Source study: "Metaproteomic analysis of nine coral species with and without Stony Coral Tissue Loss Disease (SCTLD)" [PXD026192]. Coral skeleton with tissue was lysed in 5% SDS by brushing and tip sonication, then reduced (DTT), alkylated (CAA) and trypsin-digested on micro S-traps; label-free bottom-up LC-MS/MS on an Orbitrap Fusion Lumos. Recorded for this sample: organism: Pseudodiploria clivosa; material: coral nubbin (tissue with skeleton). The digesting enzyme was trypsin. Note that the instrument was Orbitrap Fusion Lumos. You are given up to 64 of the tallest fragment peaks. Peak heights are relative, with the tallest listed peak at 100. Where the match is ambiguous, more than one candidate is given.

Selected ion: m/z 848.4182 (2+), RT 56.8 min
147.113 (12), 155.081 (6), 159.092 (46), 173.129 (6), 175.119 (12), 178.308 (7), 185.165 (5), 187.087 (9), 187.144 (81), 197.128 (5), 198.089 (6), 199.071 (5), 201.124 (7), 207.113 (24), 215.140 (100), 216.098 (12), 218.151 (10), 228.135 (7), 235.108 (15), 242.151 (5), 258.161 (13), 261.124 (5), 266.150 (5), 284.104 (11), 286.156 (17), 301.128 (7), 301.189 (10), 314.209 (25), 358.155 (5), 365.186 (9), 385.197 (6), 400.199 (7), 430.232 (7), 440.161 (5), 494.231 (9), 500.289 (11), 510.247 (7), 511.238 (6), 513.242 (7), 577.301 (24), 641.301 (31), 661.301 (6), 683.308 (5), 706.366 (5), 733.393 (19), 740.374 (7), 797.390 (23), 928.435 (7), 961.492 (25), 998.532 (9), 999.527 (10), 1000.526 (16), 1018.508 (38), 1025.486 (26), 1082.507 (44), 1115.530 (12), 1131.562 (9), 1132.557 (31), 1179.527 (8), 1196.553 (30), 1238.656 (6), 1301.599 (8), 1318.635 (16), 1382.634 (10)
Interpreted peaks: 147.113 [y1 +K]; 365.186 [y3 +MS]; 494.231 [y4 +E]; 641.301 [y5 +F]; 740.374 [y6 +V]; 797.390 [y7 +G]; 928.435 [y8 +M]; 1025.486 [y9 +P]; 513.242 [y9^2+]; 1082.507 [y10 +G]; 1196.553 [y11 +N]; 1382.634 [y12 +W]; 215.140 [b2 +TI]; 314.209 [b3 +V]; 500.289 [b4 +W]; 1179.527 [y11-NH3]; 683.308 [y12-NH3^2+]; 197.128 [b2-H2O]; 187.144 [a2]; 155.081 [int(GP)]; 258.161 [int(VW-CO)]; 286.156 [int(VW)]; 358.155 [int(WNG)]; 400.199 [int(VWN)]; 661.301 [int(PMGVFE)]; 159.092 [imm. W]
Shortlist:
1) TIVWNGPMGVFEMSK	0.99
Modified residues: none; Monoisotopic mass: 1694.8160 Da; Error: +3.4 ppm; Share of listed intensity explained: 56%; Bonds covered: 12 of 14; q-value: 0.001; Observed mass: 1694.822 Da; Stretches of unproven order: T1-I2, M13-S14